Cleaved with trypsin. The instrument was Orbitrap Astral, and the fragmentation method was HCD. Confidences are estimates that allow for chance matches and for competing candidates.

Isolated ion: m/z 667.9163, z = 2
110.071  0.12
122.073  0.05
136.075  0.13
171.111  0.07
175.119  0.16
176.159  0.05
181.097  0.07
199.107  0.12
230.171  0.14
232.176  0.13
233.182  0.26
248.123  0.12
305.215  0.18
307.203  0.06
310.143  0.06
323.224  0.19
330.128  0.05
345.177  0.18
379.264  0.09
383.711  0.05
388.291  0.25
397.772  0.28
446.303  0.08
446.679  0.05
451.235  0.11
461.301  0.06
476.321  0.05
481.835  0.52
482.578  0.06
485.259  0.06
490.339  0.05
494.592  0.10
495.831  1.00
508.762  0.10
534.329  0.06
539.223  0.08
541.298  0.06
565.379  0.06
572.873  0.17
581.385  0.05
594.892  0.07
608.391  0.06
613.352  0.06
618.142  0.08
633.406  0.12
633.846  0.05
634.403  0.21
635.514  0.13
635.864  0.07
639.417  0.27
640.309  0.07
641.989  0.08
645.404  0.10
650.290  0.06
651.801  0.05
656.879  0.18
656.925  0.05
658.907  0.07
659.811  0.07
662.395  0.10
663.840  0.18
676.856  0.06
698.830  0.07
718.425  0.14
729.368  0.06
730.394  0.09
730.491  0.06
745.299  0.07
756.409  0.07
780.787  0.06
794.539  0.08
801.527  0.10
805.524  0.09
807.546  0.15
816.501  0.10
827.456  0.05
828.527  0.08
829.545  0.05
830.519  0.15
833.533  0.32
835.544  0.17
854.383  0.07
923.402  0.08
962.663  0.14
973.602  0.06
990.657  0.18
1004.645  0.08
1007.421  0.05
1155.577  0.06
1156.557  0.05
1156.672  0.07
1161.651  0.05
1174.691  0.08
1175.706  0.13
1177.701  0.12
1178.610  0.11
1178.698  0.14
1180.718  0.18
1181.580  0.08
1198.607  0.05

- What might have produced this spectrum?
  (+304.21)-GK(+304.21)PVPTQ (90%)

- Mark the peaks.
  248.123 -> y(2), 305.215 -> whole tag, 345.177 -> y(3), 495.831 -> b(4)^2, 541.298 -> y(5), 594.892 -> b(6)^2, 658.907 -> p-H2O^2, 794.539 -> b(2), 962.663 -> a(4), 973.602 -> y(6), 990.657 -> b(4)

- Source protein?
  2',3'-cyclic-nucleotide 3'-phosphodiesterase (CNP, P09543), residues 401 to 407.